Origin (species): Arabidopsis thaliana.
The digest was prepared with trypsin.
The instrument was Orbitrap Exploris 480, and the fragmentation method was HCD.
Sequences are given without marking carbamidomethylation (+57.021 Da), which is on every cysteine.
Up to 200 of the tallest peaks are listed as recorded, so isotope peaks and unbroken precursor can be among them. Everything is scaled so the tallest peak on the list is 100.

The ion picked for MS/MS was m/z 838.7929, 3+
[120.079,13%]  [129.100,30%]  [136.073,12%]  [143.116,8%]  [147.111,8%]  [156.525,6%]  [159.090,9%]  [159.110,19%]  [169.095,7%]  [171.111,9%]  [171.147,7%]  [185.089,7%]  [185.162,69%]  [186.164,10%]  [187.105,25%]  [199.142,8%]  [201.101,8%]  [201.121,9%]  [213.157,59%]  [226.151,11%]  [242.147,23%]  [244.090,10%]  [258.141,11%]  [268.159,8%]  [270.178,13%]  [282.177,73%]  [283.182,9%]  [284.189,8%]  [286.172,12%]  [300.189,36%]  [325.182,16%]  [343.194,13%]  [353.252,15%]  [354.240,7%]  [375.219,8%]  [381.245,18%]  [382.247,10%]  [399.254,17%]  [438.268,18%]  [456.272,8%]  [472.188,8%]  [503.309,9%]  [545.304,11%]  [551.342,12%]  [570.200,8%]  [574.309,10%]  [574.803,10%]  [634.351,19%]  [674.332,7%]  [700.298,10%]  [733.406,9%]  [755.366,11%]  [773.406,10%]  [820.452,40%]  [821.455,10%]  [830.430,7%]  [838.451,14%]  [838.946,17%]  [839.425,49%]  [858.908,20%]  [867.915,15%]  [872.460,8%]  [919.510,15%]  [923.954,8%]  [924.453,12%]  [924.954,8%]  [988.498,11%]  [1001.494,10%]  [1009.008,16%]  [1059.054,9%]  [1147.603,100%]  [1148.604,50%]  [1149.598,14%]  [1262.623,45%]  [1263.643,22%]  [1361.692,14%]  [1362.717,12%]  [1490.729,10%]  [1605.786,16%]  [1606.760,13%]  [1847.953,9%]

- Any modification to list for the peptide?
  None to report.

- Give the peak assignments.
  129.100 y1-H2O, 143.116 internal GI-CO, 147.111 y1, 159.110 internal SV-CO, 169.095 internal SV-H2O, 171.111 internal GI, 171.147 internal VV-CO, 185.162 a2, 186.164 a2 iso1, 187.105 internal SV, 199.142 internal VV, 201.121 internal LS, 213.157 b2, 242.147 internal LQ, 244.090 internal QD, 258.141 y2-H2O, 270.178 internal VGI, 282.177 b3-H2O, 283.182 b3-H2O iso1, 286.172 internal SVV, 300.189 b3, 343.194 internal SVVG, 375.219 y3, 381.245 b4-H2O, 399.254 b4, 503.309 y4, 574.309 y10++, 634.351 y5, 733.406 y6, 820.452 y7, 821.455 y7 iso1, 858.908 y15-NH3++, 919.510 y8, 923.954 y16++, 924.453 y16++ iso1, 924.954 y16++ iso2, 1009.008 y18++, 1147.603 y10, 1148.604 y10 iso1, 1149.598 y10 iso2, 1262.623 y11, 1361.692 y12, 1490.729 y13, 1605.786 y14

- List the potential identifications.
    VLSVVGILQDEVDPMVSVMKVEK | almost certain

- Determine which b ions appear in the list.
  b2, b3 and b4.

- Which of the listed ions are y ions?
  y1, y3, y4, y5, y6, y7, y8, y10, y11, y12, y13, y14, y16 and y18.

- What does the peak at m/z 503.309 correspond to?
  Assignment for m/z 503.309: y4, i.e. the last 4 residues (KVEK), charge 1+.

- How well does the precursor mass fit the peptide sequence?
  The calculated m/z comes out at 838.7901, for an error of +3.3 ppm.